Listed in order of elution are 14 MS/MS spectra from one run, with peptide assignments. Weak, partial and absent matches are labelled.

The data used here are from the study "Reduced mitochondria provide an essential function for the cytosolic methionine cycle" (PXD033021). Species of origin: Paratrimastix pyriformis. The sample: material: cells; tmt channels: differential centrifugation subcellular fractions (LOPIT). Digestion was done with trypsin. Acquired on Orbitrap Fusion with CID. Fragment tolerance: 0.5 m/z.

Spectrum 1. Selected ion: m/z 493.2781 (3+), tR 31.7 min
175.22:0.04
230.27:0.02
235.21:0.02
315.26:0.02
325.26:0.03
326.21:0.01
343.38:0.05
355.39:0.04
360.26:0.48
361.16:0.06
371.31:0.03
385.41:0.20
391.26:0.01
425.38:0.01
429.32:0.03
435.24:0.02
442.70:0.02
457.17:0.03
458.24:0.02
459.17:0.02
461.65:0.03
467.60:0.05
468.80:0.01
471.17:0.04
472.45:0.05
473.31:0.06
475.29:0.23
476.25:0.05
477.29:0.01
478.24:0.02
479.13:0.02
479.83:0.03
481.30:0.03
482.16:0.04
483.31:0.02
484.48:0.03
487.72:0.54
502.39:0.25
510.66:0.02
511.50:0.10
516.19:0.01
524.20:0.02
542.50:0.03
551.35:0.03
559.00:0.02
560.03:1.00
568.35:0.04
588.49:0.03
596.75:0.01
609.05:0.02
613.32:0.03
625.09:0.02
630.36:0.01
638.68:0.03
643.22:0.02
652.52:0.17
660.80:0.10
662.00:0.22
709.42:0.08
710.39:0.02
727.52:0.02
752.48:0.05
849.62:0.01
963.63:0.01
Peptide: (tmt)-IQAARPHN(deam)GQR
Match confidence: very strong, 98%
Share of listed intensity explained: 71%; Protein match: Histidine ammonia-lyase (PAPYR_117, A0ABQ8UWS1)
Fragment annotation: 560.03 -> b8^2; 487.72 -> precursor-H2O^3; 360.26 -> y3; 502.39 -> b7^2; 475.29 -> y4; 385.41 -> b5^2; 652.52 -> b10^2; 709.42 -> y6; 361.16 -> y3 iso1; 476.25 -> y4 iso1; 343.38 -> b1; 752.48 -> b5-NH3; 568.35 -> y10^2; 175.22 -> y1; 355.39 -> y6^2; 613.32 -> b4; 542.50 -> b3; 588.49 -> b9^2; 710.39 -> y6 iso1

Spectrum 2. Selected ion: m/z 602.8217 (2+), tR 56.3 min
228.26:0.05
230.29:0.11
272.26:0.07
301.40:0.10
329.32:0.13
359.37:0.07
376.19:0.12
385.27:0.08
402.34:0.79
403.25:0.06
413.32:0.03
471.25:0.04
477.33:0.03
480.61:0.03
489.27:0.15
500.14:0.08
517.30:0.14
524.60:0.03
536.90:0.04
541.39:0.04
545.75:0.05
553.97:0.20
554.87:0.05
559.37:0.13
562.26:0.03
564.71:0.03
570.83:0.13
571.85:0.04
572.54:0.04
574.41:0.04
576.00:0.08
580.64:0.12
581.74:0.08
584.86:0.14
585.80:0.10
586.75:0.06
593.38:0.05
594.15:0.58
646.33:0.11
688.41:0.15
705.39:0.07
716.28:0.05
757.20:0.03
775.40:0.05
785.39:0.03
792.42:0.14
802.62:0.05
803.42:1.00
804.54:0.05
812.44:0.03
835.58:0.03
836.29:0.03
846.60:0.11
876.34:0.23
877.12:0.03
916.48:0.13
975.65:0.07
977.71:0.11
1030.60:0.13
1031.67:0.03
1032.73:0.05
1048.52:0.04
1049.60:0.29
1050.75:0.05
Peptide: (tmt)-VTQ(deam)EDLNR
Match confidence: very strong, 99%
Share of listed intensity explained: 54%; Protein match: T-complex protein 1 subunit eta (PAPYR_10108, A0ABQ8U6R9)
Fragment annotation: 803.42 -> b5; 402.34 -> a2 or y3; 594.15 -> precursor-H2O^2; 876.34 -> y7; 688.41 -> b4; 517.30 -> y4; 1030.60 -> b7; 329.32 -> b1; 559.37 -> b3; 916.48 -> b6; 646.33 -> y5; 301.40 -> a1; 385.27 -> y3-NH3; 272.26 -> y2-NH3; 804.54 -> b5 iso1; 541.39 -> b3-H2O; 785.39 -> b5-H2O; 1031.67 -> b7 iso1

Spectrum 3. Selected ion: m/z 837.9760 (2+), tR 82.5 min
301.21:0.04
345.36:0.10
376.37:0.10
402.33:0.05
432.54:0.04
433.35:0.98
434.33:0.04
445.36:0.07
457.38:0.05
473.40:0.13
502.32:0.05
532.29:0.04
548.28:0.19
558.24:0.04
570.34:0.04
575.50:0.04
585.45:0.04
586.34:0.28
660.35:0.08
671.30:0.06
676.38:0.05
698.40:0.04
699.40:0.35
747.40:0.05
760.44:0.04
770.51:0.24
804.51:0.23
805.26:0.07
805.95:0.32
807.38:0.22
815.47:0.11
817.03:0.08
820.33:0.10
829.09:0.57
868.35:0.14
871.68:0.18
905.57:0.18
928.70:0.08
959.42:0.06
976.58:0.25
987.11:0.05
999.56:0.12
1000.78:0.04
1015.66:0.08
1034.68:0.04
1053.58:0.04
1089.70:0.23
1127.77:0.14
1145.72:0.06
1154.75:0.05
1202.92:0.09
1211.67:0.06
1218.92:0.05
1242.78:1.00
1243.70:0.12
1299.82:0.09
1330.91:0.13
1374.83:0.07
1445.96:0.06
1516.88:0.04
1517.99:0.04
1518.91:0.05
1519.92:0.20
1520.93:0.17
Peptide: (tmt)-DGAILATGAQN(deam)GK(tmt)
Match confidence: very strong, 99%
Share of listed intensity explained: 68%; Protein match: WD40 repeat-containing protein SMU1 (PAPYR_6118, A0ABQ8UKC7)
Fragment annotation: 1242.78 -> b11; 433.35 -> y2; 829.09 -> precursor-H2O^2; 699.40 -> b5; 586.34 -> b4; 976.58 -> y8; 770.51 -> b6; 804.51 -> y6; 1089.70 -> y9; 548.28 -> y3; 871.68 -> b7; 905.57 -> y7; 1127.77 -> b10; 473.40 -> b3; 1330.91 -> y12; 999.56 -> b9; 1243.70 -> b11 iso1; 376.37 -> y1; 345.36 -> b1; 1299.82 -> b12; 1202.92 -> y10; 928.70 -> b8; 445.36 -> a3; 676.38 -> y4; 402.33 -> b2; 747.40 -> y5; 434.33 -> y2 iso1

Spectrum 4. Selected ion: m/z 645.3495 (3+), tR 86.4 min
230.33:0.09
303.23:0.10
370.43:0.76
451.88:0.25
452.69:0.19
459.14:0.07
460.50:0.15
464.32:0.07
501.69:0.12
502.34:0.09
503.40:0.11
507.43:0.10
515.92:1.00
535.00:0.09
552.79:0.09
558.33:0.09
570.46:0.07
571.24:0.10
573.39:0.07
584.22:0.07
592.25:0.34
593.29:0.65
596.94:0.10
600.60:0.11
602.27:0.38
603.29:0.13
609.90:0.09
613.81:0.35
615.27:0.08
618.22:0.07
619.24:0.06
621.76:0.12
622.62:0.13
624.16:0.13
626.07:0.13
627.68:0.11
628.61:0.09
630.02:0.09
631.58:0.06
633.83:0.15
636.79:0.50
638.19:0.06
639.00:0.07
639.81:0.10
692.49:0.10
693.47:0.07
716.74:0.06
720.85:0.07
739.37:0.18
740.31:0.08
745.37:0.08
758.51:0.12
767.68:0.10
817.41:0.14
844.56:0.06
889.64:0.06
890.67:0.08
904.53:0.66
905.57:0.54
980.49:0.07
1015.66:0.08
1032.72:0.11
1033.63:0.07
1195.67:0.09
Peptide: (tmt)-ATTVHYQPDYAGLIR
Match confidence: very strong, 99%
Share of listed intensity explained: 42%; Protein match: Clathrin heavy chain (PAPYR_10260, A0ABQ8U846); Termini: one end was not made by the enzyme
Fragment annotation: 515.92 -> b7^2; 370.43 -> b5^2; 904.53 -> y8; 602.27 -> b4; 451.88 -> b6^2; 739.37 -> b5; 817.41 -> y14^2; 603.29 -> b4 iso1; 621.76 -> b9^2; 1032.72 -> y9; 503.40 -> b3; 692.49 -> y6; 767.68 -> b12^2; 1195.67 -> y10; 740.31 -> b5 iso1; 1033.63 -> y9 iso1; 584.22 -> b4-H2O; 716.74 -> y12^2

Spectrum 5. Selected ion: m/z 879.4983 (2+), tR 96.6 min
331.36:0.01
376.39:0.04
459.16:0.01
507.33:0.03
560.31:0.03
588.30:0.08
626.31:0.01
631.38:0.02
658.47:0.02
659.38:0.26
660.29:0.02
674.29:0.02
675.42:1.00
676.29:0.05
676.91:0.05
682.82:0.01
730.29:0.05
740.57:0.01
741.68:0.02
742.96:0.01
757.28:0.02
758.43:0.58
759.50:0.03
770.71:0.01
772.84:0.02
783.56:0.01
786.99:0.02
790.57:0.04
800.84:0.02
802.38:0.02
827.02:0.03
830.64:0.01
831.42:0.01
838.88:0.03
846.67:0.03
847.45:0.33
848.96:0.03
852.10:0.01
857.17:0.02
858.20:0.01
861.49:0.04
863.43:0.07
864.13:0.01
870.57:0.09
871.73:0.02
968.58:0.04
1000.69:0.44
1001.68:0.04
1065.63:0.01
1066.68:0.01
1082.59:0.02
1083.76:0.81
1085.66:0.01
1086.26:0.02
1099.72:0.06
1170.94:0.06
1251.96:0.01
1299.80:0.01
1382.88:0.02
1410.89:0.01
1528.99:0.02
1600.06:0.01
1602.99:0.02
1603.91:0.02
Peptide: (tmt)-TQEAVPLDPAMK(tmt)
Match confidence: very strong, 99%
Share of listed intensity explained: 76%; Protein match: Importin subunit alpha (PAPYR_148, A0ABQ8UV00); Termini: one end was not made by the enzyme
Fragment annotation: 675.42 -> y4; 1083.76 -> b8; 758.43 -> b5; 1000.69 -> y7; 659.38 -> b4; 870.57 -> precursor-H2O^2; 588.30 -> b3; 1170.94 -> y9; 1099.72 -> y8; 730.29 -> a5; 676.29 -> y4 iso1; 376.39 -> y1; 1001.68 -> y7 iso1; 790.57 -> y5; 968.58 -> b7; 507.33 -> y2; 759.50 -> b5 iso1; 1382.88 -> b11; 660.29 -> b4 iso1

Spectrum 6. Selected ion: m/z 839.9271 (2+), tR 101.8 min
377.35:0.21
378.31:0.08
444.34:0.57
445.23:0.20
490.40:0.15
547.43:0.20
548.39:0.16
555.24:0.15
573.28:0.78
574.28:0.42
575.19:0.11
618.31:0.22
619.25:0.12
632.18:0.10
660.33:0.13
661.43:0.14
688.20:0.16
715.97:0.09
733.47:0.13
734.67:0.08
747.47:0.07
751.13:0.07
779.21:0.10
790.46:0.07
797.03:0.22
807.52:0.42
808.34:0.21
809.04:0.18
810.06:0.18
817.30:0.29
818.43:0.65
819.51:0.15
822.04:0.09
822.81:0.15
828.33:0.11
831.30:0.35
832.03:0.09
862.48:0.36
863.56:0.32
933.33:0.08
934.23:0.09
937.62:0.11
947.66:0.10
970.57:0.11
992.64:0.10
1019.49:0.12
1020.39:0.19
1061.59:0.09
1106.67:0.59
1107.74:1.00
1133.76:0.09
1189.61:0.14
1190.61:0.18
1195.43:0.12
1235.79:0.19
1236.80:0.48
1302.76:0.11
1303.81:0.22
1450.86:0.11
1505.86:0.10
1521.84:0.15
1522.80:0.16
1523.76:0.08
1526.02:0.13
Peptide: (tmt)-FLGISDEDEPTAR
Match confidence: very strong, 99%
Share of listed intensity explained: 35%; Protein match: Thiol-disulfide oxidoreductase ResA (PAPYR_5178, A0ABQ8UI44); Termini: one end was not made by the enzyme
Fragment annotation: 573.28 -> y5; 1106.67 -> b8; 444.34 -> y4; 862.48 -> b6; 831.30 -> precursor-H2O^2; 817.30 -> y7; 377.35 -> b1; 547.43 -> b3; 445.23 -> y4 iso1; 1235.79 -> b9; 688.20 -> y6; 490.40 -> b2; 1189.61 -> y11; 660.33 -> b4; 1019.49 -> y9; 1302.76 -> y12; 747.47 -> b5

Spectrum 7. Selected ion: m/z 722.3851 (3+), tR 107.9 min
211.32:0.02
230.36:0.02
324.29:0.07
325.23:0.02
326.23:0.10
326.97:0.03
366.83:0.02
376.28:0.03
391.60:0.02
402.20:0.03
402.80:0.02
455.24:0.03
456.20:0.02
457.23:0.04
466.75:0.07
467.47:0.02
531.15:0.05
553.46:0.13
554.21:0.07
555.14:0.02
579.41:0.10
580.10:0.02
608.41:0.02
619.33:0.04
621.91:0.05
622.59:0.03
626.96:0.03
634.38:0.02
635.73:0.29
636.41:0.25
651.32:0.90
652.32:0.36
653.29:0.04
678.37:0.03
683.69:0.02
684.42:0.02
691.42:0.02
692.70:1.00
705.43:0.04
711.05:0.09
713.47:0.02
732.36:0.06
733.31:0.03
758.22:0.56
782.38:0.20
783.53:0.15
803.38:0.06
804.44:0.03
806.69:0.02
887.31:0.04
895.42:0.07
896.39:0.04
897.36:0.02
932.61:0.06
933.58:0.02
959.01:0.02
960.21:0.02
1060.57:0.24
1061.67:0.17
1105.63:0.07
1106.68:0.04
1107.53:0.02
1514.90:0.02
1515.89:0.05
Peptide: (tmt)-SC(cam)AALAEQPILMPPPGQR
Match confidence: very strong, 99%
Share of listed intensity explained: 75%; Protein match: Ribosome production factor 1 (PAPYR_6219, A0ABQ8UI52); Termini: one end was not made by the enzyme
Fragment annotation: 692.70 -> b11^2; 651.32 -> y6; 758.22 -> b12^2; 652.32 -> y6 iso1; 635.73 -> b10^2; 1060.57 -> b8; 782.38 -> y7; 1061.67 -> b8 iso1; 553.46 -> y10^2; 326.23 -> y6^2; 579.41 -> b9^2; 895.42 -> y8; 554.21 -> y5; 1105.63 -> y10; 803.38 -> b6; 732.36 -> b5; 896.39 -> y8 iso1; 1106.68 -> y10 iso1; 619.33 -> b4; 457.23 -> y4; 804.44 -> b6 iso1; 733.31 -> b5 iso1; 626.96 -> b10-H2O^2; 391.60 -> y7^2; 1514.90 -> b12; 555.14 -> y5 iso1

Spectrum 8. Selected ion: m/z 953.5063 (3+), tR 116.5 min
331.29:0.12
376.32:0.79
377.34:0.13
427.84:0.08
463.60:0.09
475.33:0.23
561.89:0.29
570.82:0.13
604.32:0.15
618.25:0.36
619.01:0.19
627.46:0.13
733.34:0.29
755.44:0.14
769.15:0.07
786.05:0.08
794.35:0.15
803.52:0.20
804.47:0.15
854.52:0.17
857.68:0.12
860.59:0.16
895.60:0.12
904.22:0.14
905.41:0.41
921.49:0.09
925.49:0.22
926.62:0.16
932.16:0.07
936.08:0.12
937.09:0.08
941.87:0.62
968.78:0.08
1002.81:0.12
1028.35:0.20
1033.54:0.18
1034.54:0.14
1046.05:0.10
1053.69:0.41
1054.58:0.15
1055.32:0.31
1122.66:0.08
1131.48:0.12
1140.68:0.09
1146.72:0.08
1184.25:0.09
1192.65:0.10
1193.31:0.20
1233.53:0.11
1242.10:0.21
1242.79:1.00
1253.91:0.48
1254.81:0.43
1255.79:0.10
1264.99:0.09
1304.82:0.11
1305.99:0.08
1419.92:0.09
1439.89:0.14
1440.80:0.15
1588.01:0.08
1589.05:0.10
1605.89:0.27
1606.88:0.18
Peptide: (tmt)-TPPTEVAQSIN(deam)ADGTLQTAEEVK(tmt)
Match confidence: strong, 90%
Share of listed intensity explained: 56%; Protein match: Integral membrane protein (PAPYR_4667, A0ABQ8ULN5)
Fragment annotation: 376.32 -> y1; 1253.91 -> b10; 1254.81 -> b10 iso1; 1053.69 -> b8; 905.41 -> y6; 733.34 -> y4; 1605.89 -> y13; 475.33 -> y2; 925.49 -> b7; 1242.10 -> b22^2; 803.52 -> y13^2; 1028.35 -> b18^2; 1606.88 -> y13 iso1; 1033.54 -> y7; 854.52 -> b6; 926.62 -> b7 iso1; 604.32 -> y3; 1054.58 -> b8 iso1; 1440.80 -> b12 iso1; 1439.89 -> b12; 755.44 -> b5; 1034.54 -> y7 iso1; 377.34 -> y1 iso1; 1002.81 -> y17^2; 331.29 -> b1; 1304.82 -> y10; 1192.65 -> b21^2; 1264.99 -> y22^2; 1140.68 -> b9; 1419.92 -> y11; 1122.66 -> b9-H2O; 1305.99 -> y10 iso1; 1146.72 -> y8; 769.15 -> b13-H2O^2

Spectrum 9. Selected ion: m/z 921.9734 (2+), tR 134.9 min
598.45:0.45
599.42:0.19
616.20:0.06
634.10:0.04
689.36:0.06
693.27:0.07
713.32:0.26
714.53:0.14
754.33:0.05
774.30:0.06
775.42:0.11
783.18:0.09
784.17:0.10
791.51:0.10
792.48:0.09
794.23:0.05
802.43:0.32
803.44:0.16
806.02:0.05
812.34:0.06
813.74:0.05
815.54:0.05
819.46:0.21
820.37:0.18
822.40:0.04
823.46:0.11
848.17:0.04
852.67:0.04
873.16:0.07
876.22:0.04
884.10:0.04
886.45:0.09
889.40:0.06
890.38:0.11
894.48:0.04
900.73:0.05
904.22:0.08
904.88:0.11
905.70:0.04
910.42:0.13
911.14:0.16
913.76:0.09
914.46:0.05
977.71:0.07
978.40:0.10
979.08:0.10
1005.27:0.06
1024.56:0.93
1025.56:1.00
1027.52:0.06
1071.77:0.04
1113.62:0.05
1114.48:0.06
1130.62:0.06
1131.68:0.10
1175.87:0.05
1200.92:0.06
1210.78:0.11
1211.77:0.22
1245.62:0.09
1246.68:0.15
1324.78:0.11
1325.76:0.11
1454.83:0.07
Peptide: YILENWPDVDPNVLR
Match confidence: very strong, 99%
Share of listed intensity explained: 41%; Protein match: Histone H1/5 (PAPYR_8707, A0ABQ8UA44)
Fragment annotation: 1024.56 -> y9; 598.45 -> y5; 802.43 -> b6-NH3; 713.32 -> y6; 819.46 -> b6; 599.42 -> y5 iso1; 803.44 -> b6-NH3 iso1; 910.42 -> y8-NH3; 1324.78 -> y11; 1210.78 -> y10; 791.51 -> a6; 784.17 -> y13^2; 1245.62 -> b10; 1130.62 -> b9; 1113.62 -> b9-NH3

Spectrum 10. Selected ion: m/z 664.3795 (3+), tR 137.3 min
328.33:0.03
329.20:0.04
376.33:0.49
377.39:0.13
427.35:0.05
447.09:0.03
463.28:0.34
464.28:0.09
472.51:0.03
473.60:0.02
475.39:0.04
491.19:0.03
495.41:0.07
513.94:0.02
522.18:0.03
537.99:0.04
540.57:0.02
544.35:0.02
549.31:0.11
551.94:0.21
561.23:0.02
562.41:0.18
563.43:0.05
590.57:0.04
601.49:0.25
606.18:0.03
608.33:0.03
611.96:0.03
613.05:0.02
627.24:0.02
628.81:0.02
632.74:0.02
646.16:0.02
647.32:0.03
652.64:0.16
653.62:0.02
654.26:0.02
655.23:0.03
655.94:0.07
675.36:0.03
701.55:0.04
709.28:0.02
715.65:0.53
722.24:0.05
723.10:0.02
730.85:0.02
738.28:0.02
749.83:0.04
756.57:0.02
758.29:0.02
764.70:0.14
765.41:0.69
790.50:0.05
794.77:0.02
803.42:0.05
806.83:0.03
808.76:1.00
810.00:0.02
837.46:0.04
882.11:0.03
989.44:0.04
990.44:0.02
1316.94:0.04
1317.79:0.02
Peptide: (tmt)-SGSNQ(deam)VWIVDIVSK(tmt)
Match confidence: weak, 50%
Lower-ranked matches: (tmt)-SGSN(deam)QVWIVDIVSK(tmt) [weak, 45%]
The doubt is over which residue is modified.
Protein match: Dipeptidyl-peptidase 4 (PAPYR_119, A0ABQ8UZB7)
Fragment annotation under the best match: 808.76 -> b13^2; 765.41 -> b12^2; 715.65 -> b11^2; 376.33 -> y1; 463.28 -> y2; 601.49 -> b9^2; 551.94 -> b8^2; 562.41 -> y3; 377.39 -> y1 iso1; 464.28 -> y2 iso1; 495.41 -> b7^2; 563.43 -> y3 iso1; 790.50 -> y5; 803.42 -> b6; 989.44 -> b7; 990.44 -> b7 iso1; 544.35 -> y3-H2O

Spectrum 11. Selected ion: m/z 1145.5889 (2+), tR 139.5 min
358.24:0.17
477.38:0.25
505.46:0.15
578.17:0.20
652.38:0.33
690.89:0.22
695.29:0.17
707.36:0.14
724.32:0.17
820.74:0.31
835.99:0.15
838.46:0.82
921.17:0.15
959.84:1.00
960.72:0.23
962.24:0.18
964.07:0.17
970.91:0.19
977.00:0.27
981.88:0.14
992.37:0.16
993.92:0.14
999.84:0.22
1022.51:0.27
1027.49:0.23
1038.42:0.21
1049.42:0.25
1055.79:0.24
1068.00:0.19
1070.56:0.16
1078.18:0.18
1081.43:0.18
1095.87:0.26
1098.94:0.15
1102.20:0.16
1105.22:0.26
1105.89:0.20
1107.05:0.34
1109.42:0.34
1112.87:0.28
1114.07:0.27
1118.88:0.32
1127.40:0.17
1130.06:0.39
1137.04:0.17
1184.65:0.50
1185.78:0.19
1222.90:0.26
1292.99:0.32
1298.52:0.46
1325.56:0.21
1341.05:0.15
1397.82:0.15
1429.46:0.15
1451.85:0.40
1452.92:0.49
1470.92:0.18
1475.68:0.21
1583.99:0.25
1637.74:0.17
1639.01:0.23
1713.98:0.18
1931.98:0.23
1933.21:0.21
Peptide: (tmt)-QFFADC(cam)GEITALEMAK(tmt) as its M+1 isotope
Match confidence: very strong, 99%
Share of listed intensity explained: 28%; Protein match: RNA binding protein (PAPYR_1901, A0ABQ8UYD9)
Fragment annotation: 838.46 -> b5; 1184.65 -> b8; 1451.85 -> y11; 652.38 -> b3; 820.74 -> y5; 477.38 -> a2; 1055.79 -> b7; 1931.98 -> y15; 1027.49 -> a7; 1038.42 -> b7-NH3; 1105.89 -> y8; 1185.78 -> b8 iso1; 1637.74 -> y13; 358.24 -> b1; 505.46 -> b2; 707.36 -> y4

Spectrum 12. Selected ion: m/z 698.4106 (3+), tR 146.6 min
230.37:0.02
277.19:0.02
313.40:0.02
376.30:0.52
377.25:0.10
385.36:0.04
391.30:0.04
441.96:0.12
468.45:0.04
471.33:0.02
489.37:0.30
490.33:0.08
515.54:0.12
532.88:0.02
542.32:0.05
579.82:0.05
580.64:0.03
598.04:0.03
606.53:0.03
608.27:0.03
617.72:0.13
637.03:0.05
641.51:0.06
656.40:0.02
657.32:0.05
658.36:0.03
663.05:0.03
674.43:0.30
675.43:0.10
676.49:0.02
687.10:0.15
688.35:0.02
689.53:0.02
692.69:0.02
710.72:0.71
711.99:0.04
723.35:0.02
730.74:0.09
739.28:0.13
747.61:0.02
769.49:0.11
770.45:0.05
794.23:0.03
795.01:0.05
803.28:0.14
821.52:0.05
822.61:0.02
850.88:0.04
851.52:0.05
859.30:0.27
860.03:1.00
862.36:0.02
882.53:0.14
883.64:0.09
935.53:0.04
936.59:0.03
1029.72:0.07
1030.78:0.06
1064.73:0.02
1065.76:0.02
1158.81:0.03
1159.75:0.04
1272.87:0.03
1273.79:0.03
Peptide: (tmt)-ALQVQLFENFGQLK(tmt)
Match confidence: very strong, 99%
Share of listed intensity explained: 64%; Protein match: Actin-binding protein F (PAPYR_115, A0ABQ8UXR4); Termini: one end was not made by the enzyme
Fragment annotation: 710.72 -> b10^2; 376.30 -> y1; 674.43 -> y4; 489.37 -> y2; 859.30 -> b13^2; 803.28 -> b12^2; 882.53 -> b6; 739.28 -> b11^2; 515.54 -> b7^2; 441.96 -> b6^2; 769.49 -> b5; 675.43 -> y4 iso1; 377.25 -> y1 iso1; 883.64 -> b6 iso1; 490.33 -> y2 iso1; 1029.72 -> b7; 641.51 -> b4; 1030.78 -> b7 iso1; 579.82 -> b8^2; 542.32 -> b3; 637.03 -> b9^2; 770.45 -> b5 iso1; 821.52 -> y5; 468.45 -> y6^2; 935.53 -> y6; 1158.81 -> b8; 663.05 -> y9^2; 606.53 -> y8^2; 1272.87 -> b9; 532.88 -> y7^2; 822.61 -> y5 iso1

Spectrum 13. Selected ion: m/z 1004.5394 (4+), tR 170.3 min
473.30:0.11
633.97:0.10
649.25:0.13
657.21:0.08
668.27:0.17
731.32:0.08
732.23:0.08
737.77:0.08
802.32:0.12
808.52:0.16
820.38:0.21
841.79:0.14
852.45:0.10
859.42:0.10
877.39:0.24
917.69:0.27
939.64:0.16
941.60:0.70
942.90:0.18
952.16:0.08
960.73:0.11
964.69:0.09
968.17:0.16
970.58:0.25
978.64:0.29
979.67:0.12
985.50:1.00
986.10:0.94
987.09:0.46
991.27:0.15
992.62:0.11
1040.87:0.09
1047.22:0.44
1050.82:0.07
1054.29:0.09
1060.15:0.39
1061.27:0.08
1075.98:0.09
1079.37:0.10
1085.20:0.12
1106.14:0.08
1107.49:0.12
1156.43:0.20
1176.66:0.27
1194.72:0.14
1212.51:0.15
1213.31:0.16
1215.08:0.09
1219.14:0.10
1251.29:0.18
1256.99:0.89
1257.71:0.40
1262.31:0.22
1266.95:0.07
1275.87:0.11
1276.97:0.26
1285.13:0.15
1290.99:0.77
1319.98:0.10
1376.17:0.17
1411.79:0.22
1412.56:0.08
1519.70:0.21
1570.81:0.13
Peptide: (tmt)-APILITTPMVQSMK(tmt)PGSVIVDLASETGGNC(cam)QLTQ
Match confidence: strong, 90%
Share of listed intensity explained: 26%; Protein match: NAD(P) transhydrogenase, mitochondrial (PAPYR_8461, B0F474); Termini: one end was not made by the enzyme
Fragment annotation: 985.50 -> b14^2; 978.64 -> y9; 877.39 -> y8; 1411.79 -> b23^2; 1519.70 -> b25^2; 820.38 -> y7; 1376.17 -> b22^2; 939.64 -> b7; 1212.51 -> b19^2; 1194.72 -> y11; 649.25 -> y5; 802.32 -> y7-H2O; 979.67 -> y9 iso1; 1107.49 -> y10; 859.42 -> y8-H2O; 1106.14 -> b17^2; 1266.95 -> b10

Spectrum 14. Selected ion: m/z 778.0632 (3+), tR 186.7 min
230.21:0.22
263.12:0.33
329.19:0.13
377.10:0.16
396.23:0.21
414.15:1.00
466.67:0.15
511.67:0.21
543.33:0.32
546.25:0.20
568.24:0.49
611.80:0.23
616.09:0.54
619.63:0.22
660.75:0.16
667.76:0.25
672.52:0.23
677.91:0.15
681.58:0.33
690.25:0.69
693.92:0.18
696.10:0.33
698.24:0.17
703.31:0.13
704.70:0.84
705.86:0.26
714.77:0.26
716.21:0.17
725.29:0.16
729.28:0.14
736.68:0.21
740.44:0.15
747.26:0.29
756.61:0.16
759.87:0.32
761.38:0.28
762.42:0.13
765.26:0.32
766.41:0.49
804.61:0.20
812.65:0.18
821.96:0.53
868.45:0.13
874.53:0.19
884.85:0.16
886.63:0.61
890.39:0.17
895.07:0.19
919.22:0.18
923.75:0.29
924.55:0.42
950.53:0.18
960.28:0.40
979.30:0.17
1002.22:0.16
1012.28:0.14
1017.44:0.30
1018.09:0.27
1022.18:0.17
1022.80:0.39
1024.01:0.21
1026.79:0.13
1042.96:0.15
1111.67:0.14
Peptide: (tmt)-AWEPPLVISDAFSFEPSPN
Match confidence: strong, 90%
Share of listed intensity explained: 31%; Protein match: DExH-box ATP-dependent RNA helicase DExH11 (PAPYR_3810, A0ABQ8UNQ2); Termini: one end was not made by the enzyme
Fragment annotation: 414.15 -> y4; 690.25 -> y6; 886.63 -> b14-H2O^2; 821.96 -> b13^2; 924.55 -> y8; 960.28 -> b15^2; 1022.80 -> b7; 696.10 -> b11-H2O^2; 543.33 -> y5; 611.80 -> b9^2; 230.21 -> y2; 396.23 -> y4-H2O